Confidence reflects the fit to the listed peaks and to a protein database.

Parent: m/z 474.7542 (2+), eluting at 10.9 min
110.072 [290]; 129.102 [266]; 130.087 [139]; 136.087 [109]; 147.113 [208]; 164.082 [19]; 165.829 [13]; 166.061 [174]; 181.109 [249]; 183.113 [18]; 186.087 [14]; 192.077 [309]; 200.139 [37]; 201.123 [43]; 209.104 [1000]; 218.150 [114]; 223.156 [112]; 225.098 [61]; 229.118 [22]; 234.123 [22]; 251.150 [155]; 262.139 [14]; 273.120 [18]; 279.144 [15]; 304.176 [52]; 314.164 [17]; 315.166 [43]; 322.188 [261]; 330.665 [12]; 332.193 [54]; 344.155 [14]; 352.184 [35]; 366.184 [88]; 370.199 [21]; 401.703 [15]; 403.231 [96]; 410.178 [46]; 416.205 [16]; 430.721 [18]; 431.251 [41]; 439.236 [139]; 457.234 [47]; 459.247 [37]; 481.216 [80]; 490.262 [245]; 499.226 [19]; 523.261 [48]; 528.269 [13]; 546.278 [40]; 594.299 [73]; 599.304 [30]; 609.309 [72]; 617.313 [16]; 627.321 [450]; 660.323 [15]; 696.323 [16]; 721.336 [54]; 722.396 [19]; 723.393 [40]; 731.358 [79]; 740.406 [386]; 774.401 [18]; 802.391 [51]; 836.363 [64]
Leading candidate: AHLHSANAK, 0.99
Bond coverage: 8 of 8; Protein: Thioredoxin (BKP66_15840, A0A0D7XPA2); Taxon: Bacillus amyloliquefaciens; Measured neutral mass: 947.494 Da
Ion assignments:
| m/z | ion |
|---|---|
| 147.113 | y1 |
| 218.150 | y2 |
| 332.193 | y3 |
| 403.231 | y4 |
| 490.262 | y5 |
| 627.321 | y6 |
| 314.164 | y6++ |
| 740.406 | y7 |
| 439.236 | y8++ |
| 209.104 | b2 |
| 322.188 | b3 |
| 459.247 | b4 |
| 546.278 | b5 |
| 617.313 | b6 |
| 731.358 | b7 |
| 366.184 | b7++ |
| 802.391 | b8 |
| 401.703 | b8++ |
| 129.102 | y1-H2O |
| 130.087 | y1-NH3 |
| 200.139 | y2-H2O |
| 201.123 | y2-NH3 |
| 315.166 | y3-NH3 |
| 609.309 | y6-H2O |
| 722.396 | y7-H2O |
| 430.721 | y8-NH3++ |
| 304.176 | b3-H2O |
| 528.269 | b5-H2O |
| 599.304 | b6-H2O |
| 181.109 | a2 |
| 431.251 | a4 |
| 774.401 | a8 |
| 186.087 | int. AN |
| 223.156 | int. HL-CO |
| 225.098 | int. HS |
| 251.150 | int. HL |
| 273.120 | int. SAN |
| 344.155 | int. SANA |
| 410.178 | int. HSAN |
| 110.072 | imm. H |

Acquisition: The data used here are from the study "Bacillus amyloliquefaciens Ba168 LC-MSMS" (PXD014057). This sample is of Bacillus amyloliquefaciens origin. Recorded for this sample: strain: Ba168 (CGMCC 6462); material: culture supernatant proteins; medium: inorganic nitrogen medium (glucose, ammonium sulfate); time: 72 h; extract: ammonium sulfate precipitate, tryptic digest. Protease for the digest: trypsin. For these measurements the instrument was Q Exactive.